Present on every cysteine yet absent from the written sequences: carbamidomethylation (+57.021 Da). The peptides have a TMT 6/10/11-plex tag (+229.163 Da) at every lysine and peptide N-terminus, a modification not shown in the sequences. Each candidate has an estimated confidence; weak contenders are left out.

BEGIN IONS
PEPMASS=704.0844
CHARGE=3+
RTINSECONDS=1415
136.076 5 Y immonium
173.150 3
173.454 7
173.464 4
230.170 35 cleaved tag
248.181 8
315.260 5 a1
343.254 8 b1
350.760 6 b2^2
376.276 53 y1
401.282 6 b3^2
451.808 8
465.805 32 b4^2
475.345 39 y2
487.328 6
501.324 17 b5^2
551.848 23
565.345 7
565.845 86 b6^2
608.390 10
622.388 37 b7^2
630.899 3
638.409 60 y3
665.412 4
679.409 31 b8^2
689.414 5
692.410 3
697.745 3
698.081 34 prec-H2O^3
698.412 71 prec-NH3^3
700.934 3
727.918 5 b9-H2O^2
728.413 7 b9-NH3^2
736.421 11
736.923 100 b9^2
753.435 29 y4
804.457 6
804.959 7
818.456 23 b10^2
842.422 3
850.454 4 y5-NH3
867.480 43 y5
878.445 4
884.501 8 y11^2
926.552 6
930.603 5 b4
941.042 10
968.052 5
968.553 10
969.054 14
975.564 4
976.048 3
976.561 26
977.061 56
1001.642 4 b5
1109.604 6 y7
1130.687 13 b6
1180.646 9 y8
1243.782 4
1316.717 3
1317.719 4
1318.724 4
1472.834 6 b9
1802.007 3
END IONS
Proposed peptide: LKTEAELNDYVK - 0.99
Mods: only the fixed ones; Formula: C87[13C]12H163N18[15N]3O28; Precursor error: +1.1 ppm; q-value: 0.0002; Order not shown by the fragments: none

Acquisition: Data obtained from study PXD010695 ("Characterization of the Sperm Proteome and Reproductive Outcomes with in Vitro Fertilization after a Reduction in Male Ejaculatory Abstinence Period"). The biological source of the sample is Homo sapiens. Sample conditions: material: sperm from semen; clinical group: normal. The sample was digested using trypsin. Run on Orbitrap Fusion, fragmented with HCD.